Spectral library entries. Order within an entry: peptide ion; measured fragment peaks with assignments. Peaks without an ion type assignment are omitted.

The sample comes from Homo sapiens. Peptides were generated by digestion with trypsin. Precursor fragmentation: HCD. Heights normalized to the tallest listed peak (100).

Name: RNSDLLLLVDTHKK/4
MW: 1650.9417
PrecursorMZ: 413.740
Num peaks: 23
110.07 5 H immonium
129.10 4 y1-H2O
130.09 3 y1-NH3
199.18 36 internal LL-CO
227.18 24 internal LL
239.11 4 internal TH
266.16 5 internal HK
275.21 3 y2
330.19 3 a3
358.18 13 b3
364.21 14 y6 2+
420.75 25 y7 2+
473.21 100 b4
477.29 26 y8 2+
513.31 7 y4
533.84 4 y9 2+
586.30 74 b5
628.34 29 y5
671.39 5 a6
699.37 27 b6
727.41 40 y6
812.46 4 b7
840.49 15 y7
Estimated confidence: strong